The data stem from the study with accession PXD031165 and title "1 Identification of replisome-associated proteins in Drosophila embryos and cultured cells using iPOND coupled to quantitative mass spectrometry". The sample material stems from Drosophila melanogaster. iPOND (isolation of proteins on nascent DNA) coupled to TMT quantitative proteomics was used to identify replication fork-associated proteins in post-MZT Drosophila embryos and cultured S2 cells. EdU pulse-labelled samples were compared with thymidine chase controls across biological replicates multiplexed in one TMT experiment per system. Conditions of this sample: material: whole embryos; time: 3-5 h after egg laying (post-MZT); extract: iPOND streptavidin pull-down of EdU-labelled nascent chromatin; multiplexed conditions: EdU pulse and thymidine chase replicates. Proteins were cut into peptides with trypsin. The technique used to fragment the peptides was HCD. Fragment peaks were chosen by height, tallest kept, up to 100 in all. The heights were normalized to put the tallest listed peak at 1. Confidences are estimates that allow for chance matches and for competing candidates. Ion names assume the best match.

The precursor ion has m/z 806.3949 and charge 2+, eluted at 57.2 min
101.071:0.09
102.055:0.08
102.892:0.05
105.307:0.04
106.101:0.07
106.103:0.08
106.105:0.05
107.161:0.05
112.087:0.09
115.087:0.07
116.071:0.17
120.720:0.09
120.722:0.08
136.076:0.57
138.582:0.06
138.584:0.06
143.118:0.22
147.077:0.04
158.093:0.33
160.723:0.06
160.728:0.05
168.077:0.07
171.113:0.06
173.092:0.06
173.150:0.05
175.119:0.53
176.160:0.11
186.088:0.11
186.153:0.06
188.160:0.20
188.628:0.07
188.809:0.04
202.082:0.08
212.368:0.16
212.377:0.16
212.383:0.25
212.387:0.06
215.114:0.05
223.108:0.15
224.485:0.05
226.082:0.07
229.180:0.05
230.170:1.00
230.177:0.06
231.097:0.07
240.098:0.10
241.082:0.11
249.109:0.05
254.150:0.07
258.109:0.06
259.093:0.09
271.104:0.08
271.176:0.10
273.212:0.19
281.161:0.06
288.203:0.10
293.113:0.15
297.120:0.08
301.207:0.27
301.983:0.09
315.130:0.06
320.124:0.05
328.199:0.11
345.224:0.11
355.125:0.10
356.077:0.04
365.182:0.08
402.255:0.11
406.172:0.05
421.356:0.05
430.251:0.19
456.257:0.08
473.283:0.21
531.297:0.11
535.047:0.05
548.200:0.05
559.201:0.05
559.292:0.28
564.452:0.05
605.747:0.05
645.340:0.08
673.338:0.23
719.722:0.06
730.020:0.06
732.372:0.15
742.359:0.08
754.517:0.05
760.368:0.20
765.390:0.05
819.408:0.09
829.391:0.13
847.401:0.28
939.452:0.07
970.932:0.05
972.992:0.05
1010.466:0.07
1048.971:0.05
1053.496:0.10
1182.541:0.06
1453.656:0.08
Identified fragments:
230.170	cleaved tag
136.076	imm(Y)
175.119	y1
158.093	y1-NH3
559.292	b3
847.401	b6
301.207	b1
673.338	b4
473.283	y4
760.368	b5
430.251	b2
273.212	a1
732.372	a5
829.391	b6-H2O
328.199	y3-NH3
531.297	a3
345.224	y3
402.255	a2
271.176	y2-NH3
1053.496	y9
288.203	y2
112.087	imm(R-NH3)
101.071	imm(Q)
819.408	a6
742.359	b5-H2O
297.120	EQG-H2O internal
102.055	imm(E)
645.340	a4
456.257	y4-NH3
939.452	y8
1010.466	b7
315.130	EQG internal
1182.541	y10
765.390	y6
Potential peptides:
- [TMT6plex]-AEENSSYEQGIR [secure, 99%]
Theoretical neutral mass: 1610.7739 Da
Precursor mass error: +0.8 ppm
Protein match: LD24839p (Dmel\CG15141, Q9VJE3)
Residues: 328-339
Organism: Drosophila melanogaster
Observed mass: 1610.775 Da
Residues whose order the peaks leave open: none